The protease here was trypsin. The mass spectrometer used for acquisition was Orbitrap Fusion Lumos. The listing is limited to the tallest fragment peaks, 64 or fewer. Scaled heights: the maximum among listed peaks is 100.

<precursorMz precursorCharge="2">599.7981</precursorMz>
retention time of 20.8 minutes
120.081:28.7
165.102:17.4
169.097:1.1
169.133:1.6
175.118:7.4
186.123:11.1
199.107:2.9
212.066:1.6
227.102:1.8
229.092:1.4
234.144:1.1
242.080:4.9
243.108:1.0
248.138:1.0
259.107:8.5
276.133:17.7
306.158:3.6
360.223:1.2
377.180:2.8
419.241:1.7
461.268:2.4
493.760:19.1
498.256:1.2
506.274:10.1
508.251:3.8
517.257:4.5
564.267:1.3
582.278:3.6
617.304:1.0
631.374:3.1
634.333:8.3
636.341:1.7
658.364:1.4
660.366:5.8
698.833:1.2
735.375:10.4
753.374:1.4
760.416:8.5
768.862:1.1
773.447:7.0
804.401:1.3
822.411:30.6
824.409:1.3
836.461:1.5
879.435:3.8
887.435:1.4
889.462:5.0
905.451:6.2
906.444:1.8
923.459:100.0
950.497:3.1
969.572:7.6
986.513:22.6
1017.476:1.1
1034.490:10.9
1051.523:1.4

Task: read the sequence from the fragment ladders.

Precursor record: m/z 599.7981 | charge 2+ | neutral mass 1197.582 Da.

y ions: C-terminus first, starting mass water plus a proton (19.018):
y1 175.118: +156.100 = R
y2 306.158: +131.040 = M
y3 419.241: +113.083 = L/I
y4 506.274: +87.033 = S
y5 634.333: +128.059 = Q
y6 735.375: +101.042 = T
y7 822.411: +87.036 = S
y8 923.459: +101.048 = T
y9 1051.523: +128.064 = Q
MH+ exceeds the last y ion by 147.07, corresponding to F

From a start of one proton (1.007), the b ions read from the N-terminal end:
b2 276.133: +275.126 = a gap that fits F + Q, or K + M(+15.99) (order open)
b3 377.180: +101.047 = T

This spectrum was matched to FQTSTQSIMR, which has a computed mass of 1197.581 Da. The mass differences alone cannot distinguish L from I.

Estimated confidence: very strong, 99%
Ion assignments: 120.081: Imm-F | 175.118: y1 | 248.138: a2 | 259.107: b2-NH3 | 276.133: b2 | 306.158: y2 | 377.180: b3 | 419.241: y3 | 506.274: y4 | 517.257: y9-H2O++ | 617.304: y5-NH3 | 634.333: y5 | 735.375: y6 | 804.401: y7-H2O | 822.411: y7 | 905.451: y8-H2O | 923.459: y8 | 1034.490: y9-NH3 | 1051.523: y9